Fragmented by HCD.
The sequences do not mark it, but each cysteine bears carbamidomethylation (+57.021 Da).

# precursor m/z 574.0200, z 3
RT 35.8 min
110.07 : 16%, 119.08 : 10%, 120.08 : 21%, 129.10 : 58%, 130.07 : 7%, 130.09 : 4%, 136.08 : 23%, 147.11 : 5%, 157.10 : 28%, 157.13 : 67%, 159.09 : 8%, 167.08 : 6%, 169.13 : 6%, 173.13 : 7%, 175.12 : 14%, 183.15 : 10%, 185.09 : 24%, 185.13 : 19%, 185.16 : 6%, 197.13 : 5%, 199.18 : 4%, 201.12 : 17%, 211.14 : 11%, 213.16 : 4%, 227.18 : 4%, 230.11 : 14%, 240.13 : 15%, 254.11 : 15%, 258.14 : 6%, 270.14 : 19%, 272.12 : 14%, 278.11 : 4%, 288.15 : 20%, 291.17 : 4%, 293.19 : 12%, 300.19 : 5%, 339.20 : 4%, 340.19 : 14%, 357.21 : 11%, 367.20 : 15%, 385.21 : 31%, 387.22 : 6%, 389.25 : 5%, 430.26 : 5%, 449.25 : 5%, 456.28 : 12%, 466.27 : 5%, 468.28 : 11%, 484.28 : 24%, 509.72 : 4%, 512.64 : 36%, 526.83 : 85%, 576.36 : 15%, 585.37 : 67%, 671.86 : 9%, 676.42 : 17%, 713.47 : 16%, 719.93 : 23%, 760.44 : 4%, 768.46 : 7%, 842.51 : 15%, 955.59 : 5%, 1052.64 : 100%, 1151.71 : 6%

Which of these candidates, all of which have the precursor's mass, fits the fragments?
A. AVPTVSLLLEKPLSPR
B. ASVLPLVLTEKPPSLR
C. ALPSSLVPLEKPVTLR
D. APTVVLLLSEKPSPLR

ALPSSLVPLEKPVTLR, option C. b and y ions matched: 7 for A, 5 for B, 15 for C and 6 for D.

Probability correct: 99%
Marked peaks:
* 157.10 = internal PS-CO
* 157.13 = a2
* 167.08 = internal PS-H2O
* 169.13 = internal VP-CO
* 173.13 = internal SL-CO
* 175.12 = y1
* 183.15 = internal LP-CO
* 185.09 = internal PS
* 185.13 = b2
* 185.16 = internal LV-CO
* 197.13 = internal VP
* 201.12 = internal SL
* 211.14 = internal LP
* 213.16 = internal LV
* 240.13 = internal EK-H2O
* 254.11 = internal PSS-H2O
* 258.14 = internal EK
* 270.14 = internal SSL-H2O
* 272.12 = internal PSS
* 288.15 = internal SSL
* 293.19 = y5 2+
* 300.19 = internal SLV
* 340.19 = internal PLE
* 385.21 = internal LPSS
* 387.22 = internal SSLV
* 389.25 = y3
* 468.28 = internal PLEK
* 484.28 = internal PSSLV
* 512.64 = y14 3+
* 526.83 = y9 2+
* 576.36 = y10 2+
* 585.37 = y5
* 676.42 = y12 2+
* 713.47 = y6
* 719.93 = y13 2+
* 768.46 = y14 2+
* 842.51 = y7
* 955.59 = y8
* 1052.64 = y9
* 1151.71 = y10